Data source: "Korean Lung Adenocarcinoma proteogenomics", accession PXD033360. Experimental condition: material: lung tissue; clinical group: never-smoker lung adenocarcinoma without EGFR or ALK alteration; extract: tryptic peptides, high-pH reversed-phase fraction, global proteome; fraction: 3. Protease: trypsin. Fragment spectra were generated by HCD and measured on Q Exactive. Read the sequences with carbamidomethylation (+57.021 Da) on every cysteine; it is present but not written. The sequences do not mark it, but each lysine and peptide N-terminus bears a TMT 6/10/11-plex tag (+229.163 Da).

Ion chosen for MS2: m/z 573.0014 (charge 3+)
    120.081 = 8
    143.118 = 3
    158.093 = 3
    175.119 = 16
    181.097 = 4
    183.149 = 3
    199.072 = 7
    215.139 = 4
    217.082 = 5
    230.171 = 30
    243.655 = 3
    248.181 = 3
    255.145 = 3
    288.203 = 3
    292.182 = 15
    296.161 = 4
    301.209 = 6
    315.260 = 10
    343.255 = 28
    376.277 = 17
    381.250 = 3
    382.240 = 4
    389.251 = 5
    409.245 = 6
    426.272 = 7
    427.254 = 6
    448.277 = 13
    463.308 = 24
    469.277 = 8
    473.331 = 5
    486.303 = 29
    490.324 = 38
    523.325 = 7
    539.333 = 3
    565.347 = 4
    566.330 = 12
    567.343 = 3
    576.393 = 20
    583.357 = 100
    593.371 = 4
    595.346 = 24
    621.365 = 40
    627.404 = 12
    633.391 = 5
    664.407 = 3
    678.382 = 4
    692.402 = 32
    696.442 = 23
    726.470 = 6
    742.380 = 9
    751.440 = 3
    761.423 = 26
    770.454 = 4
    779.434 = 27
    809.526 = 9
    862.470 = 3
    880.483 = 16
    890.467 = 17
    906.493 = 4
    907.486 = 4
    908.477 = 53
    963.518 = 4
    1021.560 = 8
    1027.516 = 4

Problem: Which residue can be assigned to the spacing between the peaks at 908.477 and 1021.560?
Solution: The residue matching the gap of 113.083 is leucine or isoleucine (L/I), residue mass 113.084.

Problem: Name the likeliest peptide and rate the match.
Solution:
- IFMASEILPPTLR: 0.99

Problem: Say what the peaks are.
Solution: 120.081 F immonium, 158.093 y1-NH3, 175.119 y1, 199.072 int. SE-H2O, 215.139 int. TL, 217.082 int. SE, 230.171 whole tag, 243.655 y4^2+, 288.203 y2, 292.182 y5^2+, 296.161 int. PPT, 315.260 a1, 343.255 b1, 389.251 y3, 409.245 int. LPPT, 469.277 y4-NH3, 486.303 y4, 490.324 b2, 565.347 y5-H2O, 566.330 y5-NH3, 583.357 y5, 593.371 a3, 621.365 b3, 664.407 a4, 692.402 b4, 696.442 y6, 751.440 a5, 761.423 b5-H2O, 779.434 b5, 809.526 y7, 880.483 a6, 890.467 b6-H2O, 908.477 b6, 1021.560 b7